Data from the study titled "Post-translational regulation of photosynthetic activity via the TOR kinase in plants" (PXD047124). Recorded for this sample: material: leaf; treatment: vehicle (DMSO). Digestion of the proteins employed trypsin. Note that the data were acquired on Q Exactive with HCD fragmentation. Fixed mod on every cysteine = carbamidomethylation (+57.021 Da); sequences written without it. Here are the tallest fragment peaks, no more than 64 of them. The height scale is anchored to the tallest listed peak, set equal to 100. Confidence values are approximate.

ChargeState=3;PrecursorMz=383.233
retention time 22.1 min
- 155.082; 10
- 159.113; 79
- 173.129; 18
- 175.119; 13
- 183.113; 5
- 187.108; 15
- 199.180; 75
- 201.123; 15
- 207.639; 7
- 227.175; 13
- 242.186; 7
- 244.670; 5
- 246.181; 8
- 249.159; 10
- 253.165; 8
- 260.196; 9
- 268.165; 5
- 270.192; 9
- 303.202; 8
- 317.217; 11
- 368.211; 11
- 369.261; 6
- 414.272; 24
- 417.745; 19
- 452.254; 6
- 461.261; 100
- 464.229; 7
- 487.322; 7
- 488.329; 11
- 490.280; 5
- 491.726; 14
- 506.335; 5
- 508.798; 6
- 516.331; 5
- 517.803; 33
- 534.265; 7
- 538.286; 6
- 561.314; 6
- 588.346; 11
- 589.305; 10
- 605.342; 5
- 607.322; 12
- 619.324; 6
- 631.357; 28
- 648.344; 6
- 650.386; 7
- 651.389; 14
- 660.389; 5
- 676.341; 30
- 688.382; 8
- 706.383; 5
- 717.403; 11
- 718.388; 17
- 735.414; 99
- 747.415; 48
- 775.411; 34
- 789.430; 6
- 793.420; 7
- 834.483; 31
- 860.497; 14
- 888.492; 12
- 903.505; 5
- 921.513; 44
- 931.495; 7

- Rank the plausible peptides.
  LLSVFREGVK - 99%

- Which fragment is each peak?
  {"159.113": "int(SV-CO)", "173.129": "int(LS-CO)", "183.113": "int(LS-H2O)", "187.108": "int(SV)", "199.180": "a2", "201.123": "int(LS)", "227.175": "b2", "246.181": "y2", "303.202": "y3", "368.211": "y6++", "417.745": "y7++", "452.254": "y8-H2O++", "461.261": "y8++", "490.280": "int(SVFR)", "508.798": "y9-H2O++", "517.803": "y9++", "588.346": "y5", "717.403": "y6-H2O", "718.388": "y6-NH3", "735.414": "y6", "834.483": "y7", "903.505": "y8-H2O", "921.513": "y8"}

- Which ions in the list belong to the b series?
  b2.

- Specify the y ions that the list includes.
  y2, y3, y5, y6, y7, y8 and y9.